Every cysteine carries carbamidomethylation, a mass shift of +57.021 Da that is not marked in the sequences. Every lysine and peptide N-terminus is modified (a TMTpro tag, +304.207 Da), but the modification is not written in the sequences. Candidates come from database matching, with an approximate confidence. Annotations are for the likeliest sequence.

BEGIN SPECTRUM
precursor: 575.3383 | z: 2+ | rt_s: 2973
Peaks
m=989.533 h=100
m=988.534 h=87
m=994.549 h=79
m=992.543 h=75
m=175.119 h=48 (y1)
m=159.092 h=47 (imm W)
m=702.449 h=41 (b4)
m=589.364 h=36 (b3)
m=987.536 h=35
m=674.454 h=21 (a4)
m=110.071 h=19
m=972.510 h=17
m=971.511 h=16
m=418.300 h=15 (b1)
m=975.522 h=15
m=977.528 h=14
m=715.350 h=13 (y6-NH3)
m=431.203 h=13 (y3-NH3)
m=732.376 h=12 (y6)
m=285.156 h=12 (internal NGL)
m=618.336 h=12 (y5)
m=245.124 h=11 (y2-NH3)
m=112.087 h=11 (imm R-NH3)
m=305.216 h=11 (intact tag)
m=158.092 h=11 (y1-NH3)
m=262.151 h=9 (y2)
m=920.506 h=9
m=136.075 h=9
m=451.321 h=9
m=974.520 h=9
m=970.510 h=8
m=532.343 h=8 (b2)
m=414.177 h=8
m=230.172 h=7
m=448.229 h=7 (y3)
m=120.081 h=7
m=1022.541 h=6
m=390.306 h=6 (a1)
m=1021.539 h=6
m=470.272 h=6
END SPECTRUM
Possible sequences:
1. LNGLWSR | 99%
Modified residues: only the fixed ones
Chemical formula: C46[13C]7H85N13[15N]2O13
Calculated monoisotopic mass: 1148.6627 Da
Precursor mass error: -0.6 ppm
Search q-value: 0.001

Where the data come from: Sample origin: Homo sapiens. Conditions of this sample: material: cells. Digestion of the proteins employed trypsin. Tandem mass spectra were obtained by HCD.